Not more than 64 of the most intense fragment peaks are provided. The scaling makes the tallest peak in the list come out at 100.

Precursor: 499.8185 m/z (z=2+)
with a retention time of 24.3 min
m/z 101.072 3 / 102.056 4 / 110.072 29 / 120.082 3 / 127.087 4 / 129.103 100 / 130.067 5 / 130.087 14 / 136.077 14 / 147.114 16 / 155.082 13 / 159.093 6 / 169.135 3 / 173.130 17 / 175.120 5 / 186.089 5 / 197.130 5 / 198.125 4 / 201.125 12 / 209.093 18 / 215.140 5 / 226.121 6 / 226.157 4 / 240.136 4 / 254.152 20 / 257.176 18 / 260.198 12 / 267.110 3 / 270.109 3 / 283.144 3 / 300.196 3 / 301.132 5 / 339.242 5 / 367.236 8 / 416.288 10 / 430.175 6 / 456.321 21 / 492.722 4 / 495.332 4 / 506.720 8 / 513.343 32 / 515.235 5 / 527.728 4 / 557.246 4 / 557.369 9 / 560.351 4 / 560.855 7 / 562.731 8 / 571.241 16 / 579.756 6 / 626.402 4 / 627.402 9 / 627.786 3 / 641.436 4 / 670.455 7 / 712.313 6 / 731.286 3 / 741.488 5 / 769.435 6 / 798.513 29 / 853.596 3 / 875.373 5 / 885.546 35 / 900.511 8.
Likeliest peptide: ISGALTPVLK 0.99
Monoisotopic mass: 997.6172 Da
Precursor error: +5.3 ppm
Intensity explained: 43%
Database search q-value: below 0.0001
Neutral mass: 997.622 Da
Ion assignments:
m/z 129.103: y1-H2O
m/z 130.087: y1-NH3
m/z 147.114: y1
m/z 173.130: a2
m/z 201.125: b2
m/z 240.136: b3-H2O
m/z 260.198: y2
m/z 456.321: y4
m/z 557.369: y5
m/z 670.455: y6
m/z 741.488: y7
m/z 798.513: y8
m/z 885.546: y9

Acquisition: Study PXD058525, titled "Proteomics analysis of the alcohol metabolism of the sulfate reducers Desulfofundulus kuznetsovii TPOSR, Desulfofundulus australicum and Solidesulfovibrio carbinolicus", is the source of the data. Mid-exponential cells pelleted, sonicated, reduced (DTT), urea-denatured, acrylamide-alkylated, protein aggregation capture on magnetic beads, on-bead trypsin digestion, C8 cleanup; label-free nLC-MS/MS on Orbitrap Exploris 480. Conditions of this sample: material: cells; genotype: wild type; treatment: electron donor: methanol; dose: 20 mM; medium: sulfate basal medium with cobalt and vitamin B12; time: mid-exponential phase. The digesting enzyme was trypsin. These are HCD spectra acquired on Orbitrap Exploris 480.